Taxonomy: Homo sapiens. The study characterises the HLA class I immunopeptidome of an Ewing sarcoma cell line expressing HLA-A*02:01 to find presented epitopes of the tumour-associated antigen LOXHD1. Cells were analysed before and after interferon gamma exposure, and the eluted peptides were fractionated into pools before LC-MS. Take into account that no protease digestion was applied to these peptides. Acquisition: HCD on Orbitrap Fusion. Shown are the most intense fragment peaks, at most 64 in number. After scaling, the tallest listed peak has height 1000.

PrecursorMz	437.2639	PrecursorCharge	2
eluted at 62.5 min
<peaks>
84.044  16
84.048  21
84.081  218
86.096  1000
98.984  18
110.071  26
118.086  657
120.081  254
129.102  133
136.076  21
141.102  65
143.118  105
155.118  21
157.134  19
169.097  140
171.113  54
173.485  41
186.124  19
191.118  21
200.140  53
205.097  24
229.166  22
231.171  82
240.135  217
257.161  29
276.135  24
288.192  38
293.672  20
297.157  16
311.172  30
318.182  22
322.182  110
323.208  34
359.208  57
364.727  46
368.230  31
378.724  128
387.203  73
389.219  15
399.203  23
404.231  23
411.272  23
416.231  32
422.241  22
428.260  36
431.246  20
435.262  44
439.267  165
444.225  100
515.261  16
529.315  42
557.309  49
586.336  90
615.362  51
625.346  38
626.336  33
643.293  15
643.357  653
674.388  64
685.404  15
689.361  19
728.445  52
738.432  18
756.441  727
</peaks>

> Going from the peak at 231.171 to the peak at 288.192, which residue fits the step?
Peak-to-peak difference 57.021; matches glycine (G), residue mass 57.021.

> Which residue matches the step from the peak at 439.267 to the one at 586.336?
Delta = 147.069; match: phenylalanine (F) (residue mass 147.068).

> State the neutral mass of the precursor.
The expression (m/z − 1.00728) × 2 evaluates to 872.513 Da.

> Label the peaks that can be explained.
118.086 -> y1 +V, 231.171 -> y2 +L, 288.192 -> y3 +G, 435.262 -> y4 +F, 674.388 -> y7 +PAA, 200.140 -> b2 +KA, 368.230 -> b4 +PA, 439.267 -> b5 +A, 586.336 -> b6 +F, 293.672 -> b6(2+), 643.357 -> b7 +G, 322.182 -> b7(2+), 756.441 -> b8 +L, 378.724 -> b8(2+), 422.241 -> b5-17, 625.346 -> b7-18, 626.336 -> b7-17, 738.432 -> b8-18, 411.272 -> a5, 615.362 -> a7, 728.445 -> a8, 428.260 -> prec-18(2+), 141.102 -> internal AP-28, 143.118 -> internal GL-28, 169.097 -> internal AP, 171.113 -> internal GL, 205.097 -> internal FG, 240.135 -> internal APA, 276.135 -> internal AFG, 311.172 -> internal APAA, 318.182 -> internal FGL, 387.203 -> internal PAAF, 389.219 -> internal AFGL, 444.225 -> internal PAAFG, 557.309 -> internal PAAFGL, 84.081 -> immonium K-17, 86.096 -> immonium L/I, 120.081 -> immonium F

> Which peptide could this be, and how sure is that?
KAPAAFGLV
How sure: confident, 99%